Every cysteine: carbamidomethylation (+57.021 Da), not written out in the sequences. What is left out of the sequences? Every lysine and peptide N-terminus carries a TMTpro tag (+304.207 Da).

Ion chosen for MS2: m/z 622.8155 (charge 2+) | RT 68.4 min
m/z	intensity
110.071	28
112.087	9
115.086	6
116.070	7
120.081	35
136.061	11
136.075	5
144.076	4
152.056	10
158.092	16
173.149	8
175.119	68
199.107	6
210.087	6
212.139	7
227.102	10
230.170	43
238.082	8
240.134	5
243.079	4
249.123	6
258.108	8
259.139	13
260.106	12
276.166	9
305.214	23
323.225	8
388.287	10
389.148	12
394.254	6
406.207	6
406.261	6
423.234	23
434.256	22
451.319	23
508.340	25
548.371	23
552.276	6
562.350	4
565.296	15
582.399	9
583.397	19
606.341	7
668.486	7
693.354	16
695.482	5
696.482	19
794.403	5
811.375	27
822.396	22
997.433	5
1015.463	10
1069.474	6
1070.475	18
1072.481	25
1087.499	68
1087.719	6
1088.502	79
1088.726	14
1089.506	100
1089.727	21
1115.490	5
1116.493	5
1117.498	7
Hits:
1) EMQEFTR (confidence 0.99)
PTMs: only the fixed ones | Elemental formula: C47[13C]7H86N12[15N]2O17S | Monoisotopic mass: 1243.6192 Da | Mass error: -2.2 ppm | Matched intensity: 31% | Bond coverage: 6 of 6 | Protein's organism: Homo sapiens | Observed mass: 1243.616 Da
Annotated peaks:
110.071	28	unassigned
112.087	9	R-NH3 immonium
115.086	6	unassigned
116.070	7	unassigned
120.081	35	F immonium
136.061	11	unassigned
136.075	5	unassigned
144.076	4	unassigned
152.056	10	unassigned
158.092	16	y1-NH3
173.149	8	unassigned
175.119	68	y1
199.107	6	unassigned
210.087	6	unassigned
212.139	7	unassigned
227.102	10	unassigned
230.170	43	unassigned
238.082	8	unassigned
240.134	5	unassigned
243.079	4	unassigned
249.123	6	unassigned
258.108	8	unassigned
259.139	13	y2-NH3
260.106	12	unassigned
276.166	9	y2
305.214	23	whole tag
323.225	8	unassigned
388.287	10	unassigned
389.148	12	internal-MQE
394.254	6	unassigned
406.207	6	y3-NH3
406.261	6	a1
423.234	23	y3
434.256	22	b1
451.319	23	unassigned
508.340	25	unassigned
548.371	23	unassigned
552.276	6	y4
562.350	4	unassigned
565.296	15	b2
582.399	9	unassigned
583.397	19	unassigned
606.341	7	unassigned
668.486	7	unassigned
693.354	16	b3
695.482	5	unassigned
696.482	19	unassigned
794.403	5	a4
811.375	27	y6
822.396	22	b4
997.433	5	unassigned
1015.463	10	unassigned
1069.474	6	unassigned
1070.475	18	unassigned
1072.481	25	unassigned
1087.499	68	unassigned
1087.719	6	unassigned
1088.502	79	unassigned
1088.726	14	unassigned
1089.506	100	unassigned
1089.727	21	unassigned
1115.490	5	unassigned
1116.493	5	unassigned
1117.498	7	unassigned

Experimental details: Source species: Homo sapiens. Digest: trypsin. Acquisition details: instrument Orbitrap Exploris 480, fragmentation HCD.